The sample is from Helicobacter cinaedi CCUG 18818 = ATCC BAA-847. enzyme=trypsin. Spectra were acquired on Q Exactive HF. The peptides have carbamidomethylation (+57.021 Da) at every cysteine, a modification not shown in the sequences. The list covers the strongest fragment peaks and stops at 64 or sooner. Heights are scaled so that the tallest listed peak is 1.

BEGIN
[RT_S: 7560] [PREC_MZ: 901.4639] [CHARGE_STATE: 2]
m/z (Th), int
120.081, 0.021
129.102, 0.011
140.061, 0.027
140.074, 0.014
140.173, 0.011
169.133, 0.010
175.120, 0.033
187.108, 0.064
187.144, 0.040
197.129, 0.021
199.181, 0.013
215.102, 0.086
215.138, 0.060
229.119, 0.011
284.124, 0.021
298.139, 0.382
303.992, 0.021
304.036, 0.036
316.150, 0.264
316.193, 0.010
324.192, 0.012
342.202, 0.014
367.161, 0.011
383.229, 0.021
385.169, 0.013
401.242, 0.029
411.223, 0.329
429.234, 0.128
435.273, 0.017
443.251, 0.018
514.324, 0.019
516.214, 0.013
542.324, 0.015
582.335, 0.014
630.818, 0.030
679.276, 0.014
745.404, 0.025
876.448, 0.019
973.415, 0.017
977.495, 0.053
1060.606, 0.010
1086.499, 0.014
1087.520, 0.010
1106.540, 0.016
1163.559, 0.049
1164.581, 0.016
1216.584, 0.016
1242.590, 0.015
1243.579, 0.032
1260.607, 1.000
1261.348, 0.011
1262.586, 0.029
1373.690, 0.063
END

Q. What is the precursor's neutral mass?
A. A neutral mass of 1800.913 Da follows from (m/z − 1.00728) × 2.

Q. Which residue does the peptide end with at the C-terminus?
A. It is arginine (R).

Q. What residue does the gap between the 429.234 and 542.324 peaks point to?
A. They sit 113.090 apart, and that matches leucine or isoleucine (L/I) (residue mass 113.084).

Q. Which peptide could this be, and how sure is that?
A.
* DVTLIPGETMYFFIR | 99%

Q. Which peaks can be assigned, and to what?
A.
175.120 → y1
435.273 → y3
582.335 → y4
745.404 → y5
876.448 → y6
977.495 → y7
1106.540 → y8
1163.559 → y9
1260.607 → y10
630.818 → y10++
1373.690 → y11
215.102 → b2
316.150 → b3
429.234 → b4
542.324 → b5
1242.590 → y10-H2O
1243.579 → y10-NH3
298.139 → b3-H2O
411.223 → b4-H2O
187.108 → a2
401.242 → a4
514.324 → a5
187.144 → internal TL-CO
197.129 → internal TL-H2O
215.138 → internal TL
284.124 → internal PGE
516.214 → internal PGETM
679.276 → internal PGETMY
120.081 → F immonium

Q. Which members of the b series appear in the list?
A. b2, b3, b4 and b5.

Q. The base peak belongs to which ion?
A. At m/z 1260.607: y10, corresponding to the last 10 residues (PGETMYFFIR), charge 1+.

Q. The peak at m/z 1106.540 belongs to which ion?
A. Ion: y8. m/z: 1106.540. Corresponds to the last 8 residues (ETMYFFIR), charge 1+.